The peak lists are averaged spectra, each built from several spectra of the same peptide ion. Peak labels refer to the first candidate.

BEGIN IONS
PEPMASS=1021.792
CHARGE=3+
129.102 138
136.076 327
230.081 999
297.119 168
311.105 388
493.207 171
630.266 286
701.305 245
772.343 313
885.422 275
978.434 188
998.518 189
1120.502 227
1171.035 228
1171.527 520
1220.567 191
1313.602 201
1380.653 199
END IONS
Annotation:
493.21	y_4
630.27	y_5
701.31	y_6
772.34	y_7
885.42	y_8
998.52	y_9
1120.50	y_20^2
1171.04	y_21^2
1220.57	y_22^2
311.11	b_2
129.10	y_1-18
136.08	Y immonium
1171.53	y_21^2 M+1
Top candidate: YM(+15.99)QGQVTADVSQMTEDQHLLAAHC(+57.02)DAK
Conf.: fairly high
Competing matches: none
PTMs: oxidation on M2 and carbamidomethylation on C24 | Formula: C126H199N37O46S3 | Calculated monoisotopic mass: 3062.3532 Da | Share of listed intensity explained: 67%

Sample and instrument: The biological source of the sample is Escherichia coli. Peptide fragmentation: HCD.